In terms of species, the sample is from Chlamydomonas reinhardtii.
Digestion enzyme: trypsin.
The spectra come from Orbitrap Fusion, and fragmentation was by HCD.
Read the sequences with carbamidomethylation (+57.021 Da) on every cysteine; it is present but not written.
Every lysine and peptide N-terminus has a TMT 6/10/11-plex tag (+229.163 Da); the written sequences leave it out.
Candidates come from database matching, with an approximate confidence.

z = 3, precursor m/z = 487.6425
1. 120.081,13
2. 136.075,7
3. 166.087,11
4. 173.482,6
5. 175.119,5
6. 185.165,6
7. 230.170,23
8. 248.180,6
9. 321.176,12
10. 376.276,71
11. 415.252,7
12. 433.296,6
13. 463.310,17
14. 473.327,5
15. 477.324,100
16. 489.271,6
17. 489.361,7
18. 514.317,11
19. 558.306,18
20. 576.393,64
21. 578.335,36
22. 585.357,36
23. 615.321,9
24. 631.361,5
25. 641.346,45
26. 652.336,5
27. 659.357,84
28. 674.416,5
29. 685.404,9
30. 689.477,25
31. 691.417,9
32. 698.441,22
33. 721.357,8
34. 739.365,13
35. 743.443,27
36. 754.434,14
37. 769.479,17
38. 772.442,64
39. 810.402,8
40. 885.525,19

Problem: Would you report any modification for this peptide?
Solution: The answer is no.

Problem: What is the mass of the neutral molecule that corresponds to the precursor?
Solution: Mass (neutral) 1459.906 Da, computed as (m/z − 1.00728) × 3.

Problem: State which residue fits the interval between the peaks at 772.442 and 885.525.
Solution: Difference 113.083, in line with leucine or isoleucine (L/I) (residue mass 113.084).

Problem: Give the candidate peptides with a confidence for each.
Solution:
#1 GAEATILVTK (prob. 99%)

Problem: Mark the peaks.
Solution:
477.32,y2
659.36,b5
376.28,y1
772.44,b6
576.39,y3
641.35,b5-H2O
689.48,y4
230.17,tag ion
885.53,b7
558.31,b4
754.43,b6-H2O
631.36,a5

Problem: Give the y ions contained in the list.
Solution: y1, y2, y3 and y4.

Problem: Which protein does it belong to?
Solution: mannose-1-phosphate guanylyltransferase (CHLRE_16g672800v5, A8J3F9), residues 129 to 138.